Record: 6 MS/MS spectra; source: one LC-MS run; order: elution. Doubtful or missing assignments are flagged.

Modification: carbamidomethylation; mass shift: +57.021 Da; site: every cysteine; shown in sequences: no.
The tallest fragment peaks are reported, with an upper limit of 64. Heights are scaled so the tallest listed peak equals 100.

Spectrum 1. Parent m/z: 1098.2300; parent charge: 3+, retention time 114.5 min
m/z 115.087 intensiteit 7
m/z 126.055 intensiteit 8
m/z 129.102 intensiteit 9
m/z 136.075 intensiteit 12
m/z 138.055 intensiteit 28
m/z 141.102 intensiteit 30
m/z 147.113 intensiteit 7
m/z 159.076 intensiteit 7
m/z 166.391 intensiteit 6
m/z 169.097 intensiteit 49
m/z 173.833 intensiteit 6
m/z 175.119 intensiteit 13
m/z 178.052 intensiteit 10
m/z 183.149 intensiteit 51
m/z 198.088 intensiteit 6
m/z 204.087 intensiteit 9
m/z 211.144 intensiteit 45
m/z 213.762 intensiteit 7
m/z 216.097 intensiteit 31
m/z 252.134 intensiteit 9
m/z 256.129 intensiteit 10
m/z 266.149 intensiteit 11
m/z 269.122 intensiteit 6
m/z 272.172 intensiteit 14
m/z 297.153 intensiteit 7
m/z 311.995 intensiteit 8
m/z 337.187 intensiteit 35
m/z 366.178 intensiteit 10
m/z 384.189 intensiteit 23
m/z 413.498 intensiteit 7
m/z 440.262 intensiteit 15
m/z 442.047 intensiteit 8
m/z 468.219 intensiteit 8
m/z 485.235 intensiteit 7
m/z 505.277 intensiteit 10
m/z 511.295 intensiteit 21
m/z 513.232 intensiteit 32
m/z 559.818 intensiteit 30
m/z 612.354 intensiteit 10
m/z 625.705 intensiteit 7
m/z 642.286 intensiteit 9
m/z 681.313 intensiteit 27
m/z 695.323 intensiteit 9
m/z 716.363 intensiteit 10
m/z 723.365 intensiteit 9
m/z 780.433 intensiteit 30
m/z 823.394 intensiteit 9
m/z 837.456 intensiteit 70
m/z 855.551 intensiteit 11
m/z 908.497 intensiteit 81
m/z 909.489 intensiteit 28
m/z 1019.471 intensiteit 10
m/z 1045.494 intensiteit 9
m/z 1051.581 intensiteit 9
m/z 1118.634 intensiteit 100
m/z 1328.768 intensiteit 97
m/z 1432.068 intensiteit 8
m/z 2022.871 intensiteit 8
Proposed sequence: SSASQAGAAAGQGAPAPAPASQEPLPIAGPATAPAPR via the M+1 peak (prob. 0.90)
Matched intensity: 72%
Bond coverage: 10 of 36
Residues whose order the peaks leave open: S1-E23, P24-L25, P26-I27, P30-A31, P34-A35
Marked peaks: y1 (175.119), y2 (272.172), y4 (440.262), y5 (511.295), y6 (612.354), y8 (780.433), y9 (837.456), y10 (908.497), y12 (1118.634), y12^2 (559.818), y14 (1328.768), b8-18 (642.286), internal AP-28 (141.102), internal SA (159.076), internal AP (169.097), internal PL-28 (183.149), internal SQ-18 (198.088), internal PL (211.144), internal SQ (216.097), internal PAS (256.129), internal PAP (266.149), internal GAPA (297.153), internal APAP (337.187), internal PASQ (384.189), internal PAPAPA (505.277), internal PASQE (513.232)

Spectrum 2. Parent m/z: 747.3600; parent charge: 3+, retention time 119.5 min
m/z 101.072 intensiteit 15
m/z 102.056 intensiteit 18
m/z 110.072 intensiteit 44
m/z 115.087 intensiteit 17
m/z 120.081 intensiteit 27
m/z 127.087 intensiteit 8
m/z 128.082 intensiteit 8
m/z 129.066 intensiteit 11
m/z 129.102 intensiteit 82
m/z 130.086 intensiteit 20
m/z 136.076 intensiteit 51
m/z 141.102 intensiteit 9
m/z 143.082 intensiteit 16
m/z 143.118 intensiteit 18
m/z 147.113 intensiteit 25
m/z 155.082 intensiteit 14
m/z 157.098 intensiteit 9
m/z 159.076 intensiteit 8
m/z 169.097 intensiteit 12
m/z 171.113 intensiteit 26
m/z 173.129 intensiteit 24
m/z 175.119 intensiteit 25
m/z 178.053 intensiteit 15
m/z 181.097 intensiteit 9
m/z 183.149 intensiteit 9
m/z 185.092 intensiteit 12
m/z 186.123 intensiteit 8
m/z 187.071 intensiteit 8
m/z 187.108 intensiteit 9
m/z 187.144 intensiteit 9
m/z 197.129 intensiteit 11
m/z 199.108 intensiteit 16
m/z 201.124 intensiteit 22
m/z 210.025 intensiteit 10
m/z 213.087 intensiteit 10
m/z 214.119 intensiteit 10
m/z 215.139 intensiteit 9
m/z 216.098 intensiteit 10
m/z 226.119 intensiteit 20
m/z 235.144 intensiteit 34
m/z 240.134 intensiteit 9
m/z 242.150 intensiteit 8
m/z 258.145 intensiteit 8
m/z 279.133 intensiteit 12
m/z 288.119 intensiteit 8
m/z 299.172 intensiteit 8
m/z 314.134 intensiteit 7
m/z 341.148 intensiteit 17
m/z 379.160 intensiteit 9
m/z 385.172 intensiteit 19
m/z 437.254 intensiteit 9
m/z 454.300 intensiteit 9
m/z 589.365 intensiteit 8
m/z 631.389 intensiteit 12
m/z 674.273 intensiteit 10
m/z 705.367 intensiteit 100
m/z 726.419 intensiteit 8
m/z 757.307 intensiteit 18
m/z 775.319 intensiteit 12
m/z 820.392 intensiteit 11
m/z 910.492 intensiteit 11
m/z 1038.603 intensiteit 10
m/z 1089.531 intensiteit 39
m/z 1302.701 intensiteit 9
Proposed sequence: YVPGSSGSSNTLPTADPFTGAGR via the M+1 peak (prob. 0.60)
Marked peaks: y1 (175.119), y7 (705.367), y8 (820.392), y11 (1089.531), a2 (235.144), internal TAD (288.119), internal PTAD (385.172), imm(F) (120.081), imm(Y) (136.076)

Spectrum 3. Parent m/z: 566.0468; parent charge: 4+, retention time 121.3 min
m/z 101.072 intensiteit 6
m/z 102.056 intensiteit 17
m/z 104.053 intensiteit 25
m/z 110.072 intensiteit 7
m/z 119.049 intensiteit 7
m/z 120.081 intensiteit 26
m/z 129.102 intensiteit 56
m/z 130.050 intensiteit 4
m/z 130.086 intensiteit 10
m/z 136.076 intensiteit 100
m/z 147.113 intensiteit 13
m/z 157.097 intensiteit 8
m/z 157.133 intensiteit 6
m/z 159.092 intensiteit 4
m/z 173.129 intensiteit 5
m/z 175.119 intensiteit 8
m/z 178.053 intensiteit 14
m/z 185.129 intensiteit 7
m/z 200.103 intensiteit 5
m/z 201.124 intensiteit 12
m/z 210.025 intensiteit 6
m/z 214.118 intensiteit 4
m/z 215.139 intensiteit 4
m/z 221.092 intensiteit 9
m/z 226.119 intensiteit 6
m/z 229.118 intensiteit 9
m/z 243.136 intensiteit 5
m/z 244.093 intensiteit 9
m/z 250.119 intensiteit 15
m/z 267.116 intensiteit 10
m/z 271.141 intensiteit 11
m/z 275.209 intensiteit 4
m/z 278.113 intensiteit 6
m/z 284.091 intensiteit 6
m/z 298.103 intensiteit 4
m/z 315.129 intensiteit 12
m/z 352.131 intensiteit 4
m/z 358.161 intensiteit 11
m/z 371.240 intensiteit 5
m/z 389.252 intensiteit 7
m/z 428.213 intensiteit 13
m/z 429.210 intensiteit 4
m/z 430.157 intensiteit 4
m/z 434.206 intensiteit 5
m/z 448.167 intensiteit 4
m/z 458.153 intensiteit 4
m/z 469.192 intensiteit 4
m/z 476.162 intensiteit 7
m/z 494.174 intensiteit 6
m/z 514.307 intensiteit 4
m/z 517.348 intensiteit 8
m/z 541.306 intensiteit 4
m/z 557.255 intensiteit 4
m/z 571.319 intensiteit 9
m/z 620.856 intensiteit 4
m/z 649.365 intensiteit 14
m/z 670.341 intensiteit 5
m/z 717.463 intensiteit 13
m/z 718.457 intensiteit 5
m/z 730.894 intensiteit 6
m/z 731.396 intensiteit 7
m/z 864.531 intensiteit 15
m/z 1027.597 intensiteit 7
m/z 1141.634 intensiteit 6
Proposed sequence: IAQDLEMYGVNYFSIKNKK (prob. 0.99)
Matched intensity: 82%
Bond coverage: 15 of 18
Residues whose order the peaks leave open: I1-A2, Q3-D4, S14-I15
Marked peaks: y1 (147.113), y2 (275.209), y3 (389.252), y4 (517.348), y6 (717.463), y7 (864.531), y8 (1027.597), y8^2 (514.307), y9 (1141.634), y9^2 (571.319), y10^2 (620.856), y11^2 (649.365), y12^2 (730.894), b2 (185.129), b4 (428.213), b5 (541.306), b6 (670.341), y1-18 (129.102), y1-17 (130.086), y3-18 (371.240), a2 (157.133), internal GV (157.097), internal SI-28 (173.129), internal AQ (200.103), internal SI (201.124), internal VN (214.118), internal LE-28 (215.139), internal YG (221.092), internal DL (229.118), internal LE (243.136), internal QD (244.093), internal NY-28 (250.119), internal GVN (271.141), internal NY (278.113), internal AQD (315.129), internal MYG (352.131), internal DLE (358.161), internal YGVN (434.206), imm(Q) (101.072), imm(E) (102.056), imm(M) (104.053), imm(F) (120.081), imm(Y) (136.076), y12^2 iso1 (731.396)

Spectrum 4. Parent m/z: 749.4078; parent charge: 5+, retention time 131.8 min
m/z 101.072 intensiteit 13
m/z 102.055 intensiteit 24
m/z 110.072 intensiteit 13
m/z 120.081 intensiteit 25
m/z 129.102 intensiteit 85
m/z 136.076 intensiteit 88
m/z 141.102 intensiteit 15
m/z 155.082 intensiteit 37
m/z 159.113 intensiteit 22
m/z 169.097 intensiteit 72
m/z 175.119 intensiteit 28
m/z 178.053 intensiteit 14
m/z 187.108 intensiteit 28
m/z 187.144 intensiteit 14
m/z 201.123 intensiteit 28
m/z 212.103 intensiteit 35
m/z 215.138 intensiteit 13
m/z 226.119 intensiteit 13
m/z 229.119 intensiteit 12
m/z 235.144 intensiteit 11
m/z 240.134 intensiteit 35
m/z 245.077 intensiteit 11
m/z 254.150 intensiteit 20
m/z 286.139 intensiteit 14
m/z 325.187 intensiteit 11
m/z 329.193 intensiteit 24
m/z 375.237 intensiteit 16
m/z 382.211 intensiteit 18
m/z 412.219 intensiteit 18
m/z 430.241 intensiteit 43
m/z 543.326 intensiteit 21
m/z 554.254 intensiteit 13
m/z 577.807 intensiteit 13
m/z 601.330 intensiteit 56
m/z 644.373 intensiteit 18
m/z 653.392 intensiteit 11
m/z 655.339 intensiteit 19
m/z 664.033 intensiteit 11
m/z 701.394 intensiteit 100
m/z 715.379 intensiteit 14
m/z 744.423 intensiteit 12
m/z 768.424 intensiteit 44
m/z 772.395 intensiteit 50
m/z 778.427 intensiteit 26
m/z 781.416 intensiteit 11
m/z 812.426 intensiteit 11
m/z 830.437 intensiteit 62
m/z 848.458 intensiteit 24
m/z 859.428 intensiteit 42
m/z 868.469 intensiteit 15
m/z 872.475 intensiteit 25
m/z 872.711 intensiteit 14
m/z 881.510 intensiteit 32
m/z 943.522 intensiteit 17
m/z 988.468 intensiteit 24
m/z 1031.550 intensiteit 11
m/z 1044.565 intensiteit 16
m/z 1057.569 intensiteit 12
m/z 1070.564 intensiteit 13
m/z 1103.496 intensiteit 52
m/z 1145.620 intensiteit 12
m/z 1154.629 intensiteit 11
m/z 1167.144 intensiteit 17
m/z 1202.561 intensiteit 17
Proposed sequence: VSAPGVQGDVKGPQVALKGSRVDIETPNLEGTLTGPR (prob. 0.90)
Matched intensity: 39%
Bond coverage: 13 of 36
Residues whose order the peaks leave open: V1-S2, A3-G5, V6-L17, K18-T26, G35-P36
Marked peaks: y1 (175.119), y3 (329.193), y4 (430.241), y5 (543.326), y6 (644.373), y7 (701.394), y8 (830.437), y9 (943.522), y10 (1057.569), y11^2 (577.807), y20^2 (1070.564), b2 (187.108), b5 (412.219), y8-18 (812.426), b2-18 (169.097), b3-18 (240.134), a2 (159.113), internal APG (226.119), internal PGV (254.150), internal PQV (325.187), internal PGVQ (382.211), internal PGVQGD (554.254), imm(Q) (101.072), imm(E) (102.055)

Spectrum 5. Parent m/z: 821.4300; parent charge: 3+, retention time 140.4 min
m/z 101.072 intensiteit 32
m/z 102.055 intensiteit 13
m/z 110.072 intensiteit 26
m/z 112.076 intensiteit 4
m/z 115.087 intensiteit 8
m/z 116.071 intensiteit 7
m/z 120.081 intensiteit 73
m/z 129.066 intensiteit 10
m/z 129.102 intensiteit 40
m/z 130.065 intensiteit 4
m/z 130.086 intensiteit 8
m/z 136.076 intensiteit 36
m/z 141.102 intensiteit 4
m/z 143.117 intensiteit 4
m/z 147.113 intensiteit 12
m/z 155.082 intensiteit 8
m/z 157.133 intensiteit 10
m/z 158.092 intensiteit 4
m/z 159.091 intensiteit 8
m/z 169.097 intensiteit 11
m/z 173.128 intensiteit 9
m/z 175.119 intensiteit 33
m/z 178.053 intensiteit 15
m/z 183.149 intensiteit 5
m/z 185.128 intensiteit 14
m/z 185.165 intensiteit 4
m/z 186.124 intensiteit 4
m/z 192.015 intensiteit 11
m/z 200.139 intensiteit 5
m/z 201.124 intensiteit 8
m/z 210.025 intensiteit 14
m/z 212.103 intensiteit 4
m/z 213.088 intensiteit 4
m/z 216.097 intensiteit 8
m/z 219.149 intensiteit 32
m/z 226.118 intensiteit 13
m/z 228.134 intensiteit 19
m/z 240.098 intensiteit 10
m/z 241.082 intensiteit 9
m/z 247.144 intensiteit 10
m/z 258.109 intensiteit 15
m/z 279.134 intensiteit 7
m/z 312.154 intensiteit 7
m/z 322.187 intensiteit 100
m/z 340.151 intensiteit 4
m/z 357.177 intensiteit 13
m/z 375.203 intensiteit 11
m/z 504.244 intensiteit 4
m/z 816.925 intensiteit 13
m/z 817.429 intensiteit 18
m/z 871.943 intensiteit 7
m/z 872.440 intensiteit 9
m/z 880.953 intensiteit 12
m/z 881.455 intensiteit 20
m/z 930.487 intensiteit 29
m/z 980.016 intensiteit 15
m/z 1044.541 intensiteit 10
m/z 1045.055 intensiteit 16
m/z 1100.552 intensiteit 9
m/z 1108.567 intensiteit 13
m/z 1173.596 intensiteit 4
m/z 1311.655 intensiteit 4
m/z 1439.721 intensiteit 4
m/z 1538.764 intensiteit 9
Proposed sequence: FVQEVVQSQQVAVGRQLEDFR (prob. 0.90)
Matched intensity: 59%
Bond coverage: 9 of 20
Residues whose order the peaks leave open: F1-V2, S8-Q10, V11-D19
Marked peaks: y1 (175.119), y2 (322.187), y14^2 (816.925), y15^2 (880.953), y16^2 (930.487), y17^2 (980.016), y18^2 (1044.541), y19^2 (1108.567), b2 (247.144), b3 (375.203), b4 (504.244), b10 (1173.596), y1-17 (158.092), y15-18^2 (871.943), y15-17^2 (872.440), a2 (219.149), internal VQ-28 (200.139), internal QS (216.097), internal VQ (228.134), internal QE-18 (240.098), internal QE (258.109), internal VQE (357.177), imm(Q) (101.072), imm(E) (102.055), imm(F) (120.081), y14^2 iso1 (817.429), y15^2 iso1 (881.455)

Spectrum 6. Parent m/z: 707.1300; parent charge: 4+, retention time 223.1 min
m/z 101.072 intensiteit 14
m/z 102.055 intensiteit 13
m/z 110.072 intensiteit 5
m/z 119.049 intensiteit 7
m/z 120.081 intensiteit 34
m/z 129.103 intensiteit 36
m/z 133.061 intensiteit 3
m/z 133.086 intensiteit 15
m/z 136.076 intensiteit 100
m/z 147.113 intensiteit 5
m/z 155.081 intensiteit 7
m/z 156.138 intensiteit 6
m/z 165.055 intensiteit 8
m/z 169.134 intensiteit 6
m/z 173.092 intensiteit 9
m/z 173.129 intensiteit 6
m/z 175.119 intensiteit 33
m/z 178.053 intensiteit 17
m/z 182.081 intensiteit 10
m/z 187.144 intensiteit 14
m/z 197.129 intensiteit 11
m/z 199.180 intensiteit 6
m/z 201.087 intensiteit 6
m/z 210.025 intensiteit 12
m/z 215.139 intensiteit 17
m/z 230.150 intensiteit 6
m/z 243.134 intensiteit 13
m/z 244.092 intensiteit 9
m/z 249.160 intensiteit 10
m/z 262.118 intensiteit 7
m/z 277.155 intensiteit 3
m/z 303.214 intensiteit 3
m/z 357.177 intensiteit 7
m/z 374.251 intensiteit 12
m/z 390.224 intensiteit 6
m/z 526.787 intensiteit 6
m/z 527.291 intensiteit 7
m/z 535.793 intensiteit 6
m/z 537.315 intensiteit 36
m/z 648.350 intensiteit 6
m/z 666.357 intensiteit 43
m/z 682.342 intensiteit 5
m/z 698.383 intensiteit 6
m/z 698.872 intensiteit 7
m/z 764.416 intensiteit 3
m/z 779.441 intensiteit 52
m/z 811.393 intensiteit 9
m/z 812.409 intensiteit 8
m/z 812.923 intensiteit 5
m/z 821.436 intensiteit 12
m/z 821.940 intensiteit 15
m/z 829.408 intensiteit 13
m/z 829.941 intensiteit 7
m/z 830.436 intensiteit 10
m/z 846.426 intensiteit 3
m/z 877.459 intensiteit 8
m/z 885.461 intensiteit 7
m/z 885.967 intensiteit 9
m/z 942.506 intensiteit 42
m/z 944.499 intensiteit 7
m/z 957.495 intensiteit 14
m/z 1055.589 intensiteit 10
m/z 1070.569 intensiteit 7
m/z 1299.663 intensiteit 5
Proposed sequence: EALERTEKLLETIDQ(deam)LYLEYAKR (prob. 0.90); alternatively EALERTEKLLETIDQLYLEYAKR via the M+1 peak (prob. 0.05)
The extra dalton could be deamidation or an isotope peak.
Matched intensity: 65%
Bond coverage: 14 of 22
Residues whose order the peaks leave open: E1-A2, L3-E7, L10-I13
Marked peaks, assuming the first: y1 (175.119), y2 (303.214), y3 (374.251), y4 (537.315), y5 (666.357), y6 (779.441), y6^2 (390.224), y7 (942.506), y8 (1055.589), y10 (1299.663), b2 (201.087), b7 (829.408), b8 (957.495), b9^2 (535.793), b14^2 (821.436), b15^2 (885.967), y5-18 (648.350), b7-18 (811.393), b9-18^2 (526.787), b12-18^2 (698.383), b12-17^2 (698.872), b14-17^2 (812.923), a1 (102.055), a2 (173.092), internal TI-28 (187.144), internal TI-18 (197.129), internal TI (215.139), internal LE (243.134), internal LY-28 (249.160), internal LY (277.155), imm(Y) (136.076), b9-18^2 iso1 (527.291), b14^2 iso1 (821.940)

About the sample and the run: Sample: Homo sapiens. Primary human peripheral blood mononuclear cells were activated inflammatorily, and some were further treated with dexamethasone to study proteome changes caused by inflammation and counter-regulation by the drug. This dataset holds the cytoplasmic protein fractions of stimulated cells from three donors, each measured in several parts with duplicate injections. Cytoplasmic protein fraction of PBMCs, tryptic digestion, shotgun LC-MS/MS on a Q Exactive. Recorded for this sample: material: peripheral blood mononuclear cells; treatment: inflammatory stimulation; extract: cytoplasmic protein fraction; method: Q Exactive, shotgun LC-MS/MS. The sample was digested using trypsin. The fragments were produced by HCD.